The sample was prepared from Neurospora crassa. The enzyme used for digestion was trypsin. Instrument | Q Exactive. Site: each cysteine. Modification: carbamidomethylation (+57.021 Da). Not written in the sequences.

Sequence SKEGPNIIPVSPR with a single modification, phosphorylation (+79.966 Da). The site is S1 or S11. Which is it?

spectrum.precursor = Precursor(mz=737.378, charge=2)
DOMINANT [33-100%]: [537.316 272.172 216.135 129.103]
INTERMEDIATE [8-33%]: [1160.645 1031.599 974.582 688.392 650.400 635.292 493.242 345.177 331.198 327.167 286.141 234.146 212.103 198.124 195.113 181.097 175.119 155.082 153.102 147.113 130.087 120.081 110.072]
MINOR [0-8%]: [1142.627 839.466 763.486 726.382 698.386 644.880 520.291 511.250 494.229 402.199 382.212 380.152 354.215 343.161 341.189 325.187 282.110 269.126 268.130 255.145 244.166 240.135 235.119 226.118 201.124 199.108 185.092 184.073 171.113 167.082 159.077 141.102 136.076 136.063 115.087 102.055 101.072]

The site that agrees with b2 at 216.135, b3 at 345.177 and y5 at 635.292 is S11 and not S1. Assigned site S11: SKEGPNIIPVS[+79.9663]PR.

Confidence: 0.99
Peak annotations: 102.06: imm(E), 155.08: internal GP, 175.12: y1, 198.12: b2-H2O, 199.11: b2-NH3, 212.10: internal PN, 216.14: b2, 255.15: y2-NH3, 269.13: internal GPN, 272.17: y2, 325.19: internal PNI, 327.17: b3-H2O, 345.18: b3, 382.21: internal GPNI, 402.20: b4, 537.32: y5-H3PO4, 635.29: y5, 650.40: y6-H3PO4, 688.39: precursor-H3PO4++, 698.39: a7, 726.38: b7, 763.49: y7-H3PO4, 839.47: b8, 974.58: y9-H3PO4, 1031.60: y10-H3PO4, 1160.65: y11-H3PO4